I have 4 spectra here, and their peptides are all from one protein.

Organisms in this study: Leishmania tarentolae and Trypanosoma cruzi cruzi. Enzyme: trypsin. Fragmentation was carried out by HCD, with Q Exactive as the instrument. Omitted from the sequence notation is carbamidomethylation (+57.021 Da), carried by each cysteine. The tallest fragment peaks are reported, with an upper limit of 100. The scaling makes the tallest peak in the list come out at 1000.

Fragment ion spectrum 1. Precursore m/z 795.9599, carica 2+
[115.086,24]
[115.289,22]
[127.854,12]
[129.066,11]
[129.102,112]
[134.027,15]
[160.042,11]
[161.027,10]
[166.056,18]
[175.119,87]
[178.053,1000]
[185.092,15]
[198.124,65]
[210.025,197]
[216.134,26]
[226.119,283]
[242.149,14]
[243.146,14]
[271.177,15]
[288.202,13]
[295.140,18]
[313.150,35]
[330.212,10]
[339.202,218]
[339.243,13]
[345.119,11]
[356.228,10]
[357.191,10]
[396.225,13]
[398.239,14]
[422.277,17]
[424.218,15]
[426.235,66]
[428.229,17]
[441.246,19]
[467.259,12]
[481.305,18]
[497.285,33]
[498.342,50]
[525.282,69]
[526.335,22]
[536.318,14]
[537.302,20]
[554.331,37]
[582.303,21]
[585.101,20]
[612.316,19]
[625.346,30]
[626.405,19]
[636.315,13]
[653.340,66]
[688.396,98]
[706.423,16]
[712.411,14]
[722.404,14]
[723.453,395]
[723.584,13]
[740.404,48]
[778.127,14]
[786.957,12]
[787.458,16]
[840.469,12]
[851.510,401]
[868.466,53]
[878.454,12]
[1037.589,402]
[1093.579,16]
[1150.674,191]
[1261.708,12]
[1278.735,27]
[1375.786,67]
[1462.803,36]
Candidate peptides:
1. KSPQLWGAPGAPIIR (99%)
Annotated peaks:
  129.066 internal-GA
  175.119 y1
  185.092 internal-SP
  198.124 b2-H2O
  216.134 b2
  226.119 internal-PQ
  242.149 internal-QL
  271.177 y2-NH3
  288.202 y2
  295.140 internal-SPQ-H2O
  313.150 internal-SPQ
  339.202 internal-PQL
  357.191 internal-LWG
  424.218 b4-NH3
  426.235 internal-SPQL
  428.229 internal-QLW
  441.246 b4
  498.342 y4
  525.282 internal-PQLW
  526.335 a5
  536.318 b5-H2O
  537.302 b5-NH3
  554.331 b5
  582.303 internal-PQLWG
  626.405 y6
  653.340 internal-PQLWGA
  688.396 y13^2
  706.423 y7-NH3
  712.411 a6
  722.404 b6-H2O
  723.453 y7
  740.404 b6
  786.957 precursor-H2O^2
  787.458 precursor-H2O^2 iso1
  840.469 a8
  851.510 y9
  868.466 b8
  1037.589 y10
  1093.579 b11
  1150.674 y11
  1261.708 y12-NH3
  1278.735 y12
  1375.786 y13
  1462.803 y14

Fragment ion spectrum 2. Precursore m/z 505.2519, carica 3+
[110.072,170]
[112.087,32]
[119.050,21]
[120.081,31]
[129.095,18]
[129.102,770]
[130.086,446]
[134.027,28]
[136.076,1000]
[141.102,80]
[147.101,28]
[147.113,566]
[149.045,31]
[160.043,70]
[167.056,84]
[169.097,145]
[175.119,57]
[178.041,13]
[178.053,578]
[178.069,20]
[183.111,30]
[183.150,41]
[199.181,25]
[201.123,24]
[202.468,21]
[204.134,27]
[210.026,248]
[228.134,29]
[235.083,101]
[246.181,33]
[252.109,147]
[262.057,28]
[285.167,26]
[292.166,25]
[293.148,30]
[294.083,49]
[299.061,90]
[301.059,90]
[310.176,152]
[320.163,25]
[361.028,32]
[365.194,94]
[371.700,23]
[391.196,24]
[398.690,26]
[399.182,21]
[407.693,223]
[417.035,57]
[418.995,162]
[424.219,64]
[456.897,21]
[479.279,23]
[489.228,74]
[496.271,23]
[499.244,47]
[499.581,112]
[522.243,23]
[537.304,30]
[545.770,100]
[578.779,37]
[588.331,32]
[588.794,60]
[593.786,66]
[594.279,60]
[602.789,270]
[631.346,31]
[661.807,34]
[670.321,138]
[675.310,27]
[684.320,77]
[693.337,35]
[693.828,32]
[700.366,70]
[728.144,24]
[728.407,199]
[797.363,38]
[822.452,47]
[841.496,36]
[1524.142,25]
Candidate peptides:
1. QREREDYLNYK (99%)
Annotated peaks:
  112.087 imm(R-NH3)
  129.102 y1-H2O
  130.086 y1-NH3
  136.076 imm(Y)
  147.113 y1
  228.134 internal-LN
  285.167 b2
  292.166 y2-H2O
  293.148 y2-NH3
  310.176 y2
  391.196 internal-YLN
  398.690 b6-H2O^2
  399.182 b6-NH3^2
  407.693 b6^2
  424.219 y3
  489.228 b7^2
  499.244 precursor-H2O^3
  499.581 precursor-NH3^3
  537.304 y4
  545.770 b8^2
  593.786 b9-H2O^2
  594.279 b9-NH3^2
  602.789 b9^2
  675.310 b10-H2O^2
  684.320 b10^2
  693.337 y10^2
  700.366 y5

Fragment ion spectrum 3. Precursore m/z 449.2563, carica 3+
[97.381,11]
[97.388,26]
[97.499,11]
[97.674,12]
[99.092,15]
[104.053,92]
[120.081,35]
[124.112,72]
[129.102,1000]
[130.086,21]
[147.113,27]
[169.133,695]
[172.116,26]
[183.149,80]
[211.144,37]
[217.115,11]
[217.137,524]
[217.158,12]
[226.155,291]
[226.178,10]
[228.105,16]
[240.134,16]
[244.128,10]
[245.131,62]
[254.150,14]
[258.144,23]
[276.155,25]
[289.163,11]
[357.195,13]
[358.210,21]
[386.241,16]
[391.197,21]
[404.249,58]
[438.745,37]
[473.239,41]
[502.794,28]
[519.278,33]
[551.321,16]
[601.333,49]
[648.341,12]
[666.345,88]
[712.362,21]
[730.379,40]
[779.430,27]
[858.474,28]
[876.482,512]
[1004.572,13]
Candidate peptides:
1. IMPKPIFDKEK (99%)
Annotated peaks:
  104.053 imm(M)
  120.081 imm(F)
  129.102 y1-H2O
  130.086 y1-NH3
  147.113 y1
  217.137 a2
  245.131 b2
  258.144 y2-H2O
  276.155 y2
  357.195 internal-MPK
  358.210 internal-PIF
  386.241 y3-H2O
  391.197 internal-FDK
  404.249 y3
  438.745 y7^2
  473.239 internal-PIFD
  502.794 y8^2
  519.278 y4
  551.321 y9^2
  601.333 internal-PIFDK
  648.341 y5-H2O
  666.345 y5
  730.379 internal-PIFDKE
  779.430 y6
  858.474 y7-H2O
  876.482 y7
  1004.572 y8

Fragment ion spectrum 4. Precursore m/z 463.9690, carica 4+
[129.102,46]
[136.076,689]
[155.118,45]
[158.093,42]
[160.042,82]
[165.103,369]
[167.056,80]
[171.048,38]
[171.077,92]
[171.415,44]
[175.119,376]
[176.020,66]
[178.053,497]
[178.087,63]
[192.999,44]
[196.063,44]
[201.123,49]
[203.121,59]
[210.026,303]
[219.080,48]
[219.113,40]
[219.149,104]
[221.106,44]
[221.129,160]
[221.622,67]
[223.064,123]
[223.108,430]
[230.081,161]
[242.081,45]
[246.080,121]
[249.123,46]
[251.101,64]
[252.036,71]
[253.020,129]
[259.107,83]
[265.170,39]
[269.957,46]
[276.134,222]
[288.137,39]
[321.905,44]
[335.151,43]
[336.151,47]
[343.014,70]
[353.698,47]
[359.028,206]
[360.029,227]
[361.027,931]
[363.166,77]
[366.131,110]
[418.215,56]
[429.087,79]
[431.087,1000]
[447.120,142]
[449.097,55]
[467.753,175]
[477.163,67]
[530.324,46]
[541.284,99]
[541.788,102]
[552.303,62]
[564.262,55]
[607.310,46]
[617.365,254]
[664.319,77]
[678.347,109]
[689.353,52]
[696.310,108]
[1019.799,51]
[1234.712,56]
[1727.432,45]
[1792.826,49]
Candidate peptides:
1. FQSYDMFVEHTHRR (99%)
Annotated peaks:
  136.076 imm(Y)
  158.093 y1-NH3
  175.119 y1
  259.107 b2-NH3
  276.134 b2
  353.698 y5^2
  363.166 b3
  366.131 internal-SYD
  418.215 y6^2
  467.753 y7^2
  541.284 y8^2
  541.788 y8^2 iso1
  552.303 y4-NH3
  664.319 y10^2
  689.353 y5-NH3

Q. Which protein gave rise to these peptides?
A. Uncharacterized protein (LtaPh_2809900, A0A640KKK0, Leishmania tarentolae).

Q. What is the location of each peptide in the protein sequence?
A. KSPQLWGAPGAPIIR (17-31), FQSYDMFVEHTHRR (41-54), IMPKPIFDKEK (135-145), QREREDYLNYK (159-169).

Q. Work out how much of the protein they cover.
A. Coverage by residue: 51 of 189 (27%).